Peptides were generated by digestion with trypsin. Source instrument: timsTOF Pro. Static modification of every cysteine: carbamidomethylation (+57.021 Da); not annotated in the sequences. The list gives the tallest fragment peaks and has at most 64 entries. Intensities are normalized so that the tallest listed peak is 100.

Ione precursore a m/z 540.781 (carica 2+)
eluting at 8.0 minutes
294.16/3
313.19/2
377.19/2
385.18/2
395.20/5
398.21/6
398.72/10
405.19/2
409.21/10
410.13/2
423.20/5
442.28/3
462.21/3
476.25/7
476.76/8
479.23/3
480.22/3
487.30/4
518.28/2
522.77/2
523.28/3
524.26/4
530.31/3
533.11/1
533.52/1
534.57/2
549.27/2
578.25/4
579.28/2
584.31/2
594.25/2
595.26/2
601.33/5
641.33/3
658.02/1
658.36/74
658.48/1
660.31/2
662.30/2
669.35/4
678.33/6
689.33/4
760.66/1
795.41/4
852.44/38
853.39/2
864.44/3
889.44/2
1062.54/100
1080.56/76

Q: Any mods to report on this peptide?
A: Nope.

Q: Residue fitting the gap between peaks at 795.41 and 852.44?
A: Taking the difference yields 57.03, in agreement with glycine (G), residue mass 57.02.

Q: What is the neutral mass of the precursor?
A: Take the m/z, subtract 1.00728, multiply what remains by 2, and you get 1079.547 Da.

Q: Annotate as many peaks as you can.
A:
487.30	y4
601.33	y5
658.36	y6
795.41	y7
398.21	y7++
852.44	y8
476.25	y9++
423.20	b4
480.22	b5
594.25	b6
584.31	y5-NH3
641.33	y6-NH3
405.19	b4-H2O
462.21	b5-H2O
689.33	b7-H2O
395.20	a4
294.16	int VGH
476.76	y9++ isotope

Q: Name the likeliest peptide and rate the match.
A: EVGHGNLAQR (confidence 0.99)

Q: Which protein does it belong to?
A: Polyribonucleotide nucleotidyltransferase (pnp, A5FJZ1), residues 407 to 416.

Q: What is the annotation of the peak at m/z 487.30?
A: For m/z 487.30, the assignment is y4: the last 4 residues (LAQR), charge 1+.

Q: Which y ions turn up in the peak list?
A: y4, y5, y6, y7, y8 and y9.